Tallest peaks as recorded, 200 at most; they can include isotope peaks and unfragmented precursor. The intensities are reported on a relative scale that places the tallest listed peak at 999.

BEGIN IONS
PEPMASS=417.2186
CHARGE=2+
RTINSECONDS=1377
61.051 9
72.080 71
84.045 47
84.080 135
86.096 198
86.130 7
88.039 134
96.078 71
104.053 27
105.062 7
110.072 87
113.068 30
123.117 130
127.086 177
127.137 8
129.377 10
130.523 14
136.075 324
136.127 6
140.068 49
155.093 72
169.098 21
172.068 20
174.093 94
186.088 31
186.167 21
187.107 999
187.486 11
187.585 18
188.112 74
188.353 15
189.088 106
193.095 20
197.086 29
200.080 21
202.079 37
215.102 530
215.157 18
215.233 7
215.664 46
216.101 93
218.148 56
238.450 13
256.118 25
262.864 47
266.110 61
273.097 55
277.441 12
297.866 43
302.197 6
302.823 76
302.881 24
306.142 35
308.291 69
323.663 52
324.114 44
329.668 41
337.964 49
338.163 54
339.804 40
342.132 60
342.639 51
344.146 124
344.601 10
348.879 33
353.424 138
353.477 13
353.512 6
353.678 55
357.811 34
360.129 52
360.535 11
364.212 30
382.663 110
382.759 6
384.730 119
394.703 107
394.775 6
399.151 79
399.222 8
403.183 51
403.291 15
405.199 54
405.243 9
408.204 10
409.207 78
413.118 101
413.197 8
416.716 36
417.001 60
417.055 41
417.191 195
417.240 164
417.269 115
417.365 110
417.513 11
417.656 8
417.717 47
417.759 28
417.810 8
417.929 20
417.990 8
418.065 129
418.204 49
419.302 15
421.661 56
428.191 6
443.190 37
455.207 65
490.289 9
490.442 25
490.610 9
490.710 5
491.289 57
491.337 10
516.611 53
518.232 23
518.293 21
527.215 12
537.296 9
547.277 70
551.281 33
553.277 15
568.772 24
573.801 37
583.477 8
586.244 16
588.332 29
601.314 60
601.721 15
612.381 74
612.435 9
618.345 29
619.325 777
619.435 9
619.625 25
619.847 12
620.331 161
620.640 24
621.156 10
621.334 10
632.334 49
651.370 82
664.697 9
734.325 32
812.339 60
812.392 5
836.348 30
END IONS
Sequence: unassigned
Precursor neutral mass: 832.423 Da

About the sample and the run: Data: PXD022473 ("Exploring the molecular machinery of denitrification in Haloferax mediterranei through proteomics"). Material from Haloferax mediterranei ATCC 33500 was analysed. Sample details: strain: R-4 (ATCC 33500); material: membrane fraction (detergent micelles); genotype: wild type; treatment: anaerobic with 50 mM nitrate (denitrifying); time: 6 days anaerobic incubation; medium: 20% salt water with 0.5% yeast extract; extract: Triton X-100 solubilised membrane proteins; method: reversed-phase peptide LC, positive ESI QTOF, Auto MS/MS. The proteins had been digested by trypsin. These are CID spectra.